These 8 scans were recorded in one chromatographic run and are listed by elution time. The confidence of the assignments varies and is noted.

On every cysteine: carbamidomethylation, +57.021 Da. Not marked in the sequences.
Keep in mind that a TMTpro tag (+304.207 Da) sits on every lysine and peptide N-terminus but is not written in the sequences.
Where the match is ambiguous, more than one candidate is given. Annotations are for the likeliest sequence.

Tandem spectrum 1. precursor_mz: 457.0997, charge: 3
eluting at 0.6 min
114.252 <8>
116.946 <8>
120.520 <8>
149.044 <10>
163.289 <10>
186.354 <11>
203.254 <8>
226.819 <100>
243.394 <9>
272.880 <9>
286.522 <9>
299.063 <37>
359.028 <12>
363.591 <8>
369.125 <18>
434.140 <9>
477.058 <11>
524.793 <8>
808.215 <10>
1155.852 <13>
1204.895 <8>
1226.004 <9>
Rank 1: no confident match

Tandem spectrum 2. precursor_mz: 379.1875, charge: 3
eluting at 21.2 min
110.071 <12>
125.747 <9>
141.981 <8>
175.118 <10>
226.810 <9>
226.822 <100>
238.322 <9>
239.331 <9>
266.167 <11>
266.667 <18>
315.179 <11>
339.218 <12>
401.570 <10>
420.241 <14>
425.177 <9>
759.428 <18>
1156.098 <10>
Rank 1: none found

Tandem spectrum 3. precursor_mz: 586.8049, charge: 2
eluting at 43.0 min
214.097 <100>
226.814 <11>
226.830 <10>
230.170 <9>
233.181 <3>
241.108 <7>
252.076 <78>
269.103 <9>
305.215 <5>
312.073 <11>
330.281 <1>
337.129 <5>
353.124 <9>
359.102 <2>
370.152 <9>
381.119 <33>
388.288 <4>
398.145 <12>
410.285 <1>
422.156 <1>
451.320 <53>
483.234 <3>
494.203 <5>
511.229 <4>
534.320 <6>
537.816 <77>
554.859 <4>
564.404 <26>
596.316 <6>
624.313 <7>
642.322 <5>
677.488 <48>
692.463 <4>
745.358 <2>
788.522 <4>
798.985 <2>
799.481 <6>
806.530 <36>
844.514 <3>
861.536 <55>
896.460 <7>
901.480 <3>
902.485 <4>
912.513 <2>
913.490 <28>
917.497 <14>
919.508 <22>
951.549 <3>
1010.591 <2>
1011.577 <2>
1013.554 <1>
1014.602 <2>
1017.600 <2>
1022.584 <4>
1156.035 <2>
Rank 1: unknown

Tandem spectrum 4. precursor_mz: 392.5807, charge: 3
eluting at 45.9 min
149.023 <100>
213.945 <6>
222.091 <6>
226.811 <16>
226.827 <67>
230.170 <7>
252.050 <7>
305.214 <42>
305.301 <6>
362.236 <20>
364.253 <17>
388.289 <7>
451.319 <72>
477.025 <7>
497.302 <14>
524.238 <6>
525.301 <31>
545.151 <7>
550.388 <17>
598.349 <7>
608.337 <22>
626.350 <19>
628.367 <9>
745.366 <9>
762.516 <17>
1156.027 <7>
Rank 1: no reliable match

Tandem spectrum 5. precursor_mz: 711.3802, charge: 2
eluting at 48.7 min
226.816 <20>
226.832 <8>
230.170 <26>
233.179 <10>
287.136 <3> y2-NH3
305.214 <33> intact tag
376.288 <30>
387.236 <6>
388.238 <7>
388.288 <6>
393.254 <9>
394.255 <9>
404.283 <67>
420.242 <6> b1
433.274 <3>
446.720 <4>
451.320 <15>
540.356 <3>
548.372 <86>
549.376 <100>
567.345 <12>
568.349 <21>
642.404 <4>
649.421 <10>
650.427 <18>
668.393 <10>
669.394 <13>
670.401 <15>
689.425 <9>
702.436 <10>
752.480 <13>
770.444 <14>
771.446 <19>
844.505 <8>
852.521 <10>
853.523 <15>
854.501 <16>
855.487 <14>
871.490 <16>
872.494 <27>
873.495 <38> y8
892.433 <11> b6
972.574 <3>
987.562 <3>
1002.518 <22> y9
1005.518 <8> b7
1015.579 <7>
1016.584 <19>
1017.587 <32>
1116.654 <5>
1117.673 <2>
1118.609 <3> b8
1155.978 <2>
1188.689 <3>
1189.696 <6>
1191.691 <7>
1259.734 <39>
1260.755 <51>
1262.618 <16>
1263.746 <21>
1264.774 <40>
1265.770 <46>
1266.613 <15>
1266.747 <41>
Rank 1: DESANALIER - low

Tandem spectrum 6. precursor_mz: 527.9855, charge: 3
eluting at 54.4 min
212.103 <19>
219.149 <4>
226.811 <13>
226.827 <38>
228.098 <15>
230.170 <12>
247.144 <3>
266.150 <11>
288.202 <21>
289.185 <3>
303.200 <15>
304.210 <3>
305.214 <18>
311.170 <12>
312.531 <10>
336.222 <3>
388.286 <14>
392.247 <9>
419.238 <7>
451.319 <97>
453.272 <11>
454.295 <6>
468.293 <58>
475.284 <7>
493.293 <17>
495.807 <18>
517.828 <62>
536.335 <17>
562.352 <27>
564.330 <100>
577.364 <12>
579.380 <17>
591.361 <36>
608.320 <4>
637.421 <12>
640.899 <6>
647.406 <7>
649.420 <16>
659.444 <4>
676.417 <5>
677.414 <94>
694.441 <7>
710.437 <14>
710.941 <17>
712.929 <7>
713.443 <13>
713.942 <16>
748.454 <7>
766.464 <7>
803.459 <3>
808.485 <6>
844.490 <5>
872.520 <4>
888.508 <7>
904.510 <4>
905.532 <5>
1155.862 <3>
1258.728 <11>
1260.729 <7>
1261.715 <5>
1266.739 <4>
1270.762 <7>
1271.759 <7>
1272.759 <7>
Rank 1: unknown

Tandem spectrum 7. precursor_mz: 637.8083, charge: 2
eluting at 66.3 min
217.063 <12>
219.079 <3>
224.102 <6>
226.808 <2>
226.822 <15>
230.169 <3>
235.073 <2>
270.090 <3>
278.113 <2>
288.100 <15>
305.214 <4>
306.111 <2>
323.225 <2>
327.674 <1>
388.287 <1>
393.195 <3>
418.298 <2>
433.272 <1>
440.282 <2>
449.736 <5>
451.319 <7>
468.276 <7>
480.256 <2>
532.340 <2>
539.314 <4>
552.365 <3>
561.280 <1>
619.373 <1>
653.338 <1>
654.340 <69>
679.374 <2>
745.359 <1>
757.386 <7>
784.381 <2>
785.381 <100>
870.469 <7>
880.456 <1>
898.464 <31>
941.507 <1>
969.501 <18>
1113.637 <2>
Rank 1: no peptide assigned

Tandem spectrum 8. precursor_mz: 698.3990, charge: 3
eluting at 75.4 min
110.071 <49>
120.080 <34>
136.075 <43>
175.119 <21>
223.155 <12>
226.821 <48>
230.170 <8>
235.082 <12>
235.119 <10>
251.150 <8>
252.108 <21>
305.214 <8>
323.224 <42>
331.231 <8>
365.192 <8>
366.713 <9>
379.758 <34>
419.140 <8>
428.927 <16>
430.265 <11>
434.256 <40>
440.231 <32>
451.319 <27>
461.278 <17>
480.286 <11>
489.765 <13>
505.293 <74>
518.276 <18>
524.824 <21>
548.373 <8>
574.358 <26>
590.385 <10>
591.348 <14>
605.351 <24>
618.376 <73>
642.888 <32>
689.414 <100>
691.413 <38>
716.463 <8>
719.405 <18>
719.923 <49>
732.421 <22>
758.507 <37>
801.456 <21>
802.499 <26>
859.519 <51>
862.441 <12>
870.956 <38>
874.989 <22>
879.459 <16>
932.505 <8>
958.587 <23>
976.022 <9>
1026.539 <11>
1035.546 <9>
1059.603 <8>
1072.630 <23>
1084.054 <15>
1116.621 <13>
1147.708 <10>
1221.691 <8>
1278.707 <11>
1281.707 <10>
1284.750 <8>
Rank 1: unknown

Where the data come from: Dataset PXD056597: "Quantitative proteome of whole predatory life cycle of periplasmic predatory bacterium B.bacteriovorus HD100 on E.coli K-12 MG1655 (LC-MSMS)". Species of origin: Bdellovibrio bacteriovorus HD100. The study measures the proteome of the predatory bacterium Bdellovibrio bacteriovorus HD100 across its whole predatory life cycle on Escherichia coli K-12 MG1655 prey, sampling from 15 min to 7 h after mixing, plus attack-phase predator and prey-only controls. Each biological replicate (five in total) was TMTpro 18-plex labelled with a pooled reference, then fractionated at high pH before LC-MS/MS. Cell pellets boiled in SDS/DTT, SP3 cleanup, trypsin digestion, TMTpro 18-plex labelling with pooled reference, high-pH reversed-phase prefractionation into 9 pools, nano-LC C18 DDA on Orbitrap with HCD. Recorded for this sample: strain: HD100 and K-12 MG1655; material: cell pellet; genotype: wild type; medium: Ca/HEPES buffer. Protease: trypsin. Instrument = Orbitrap Fusion Lumos.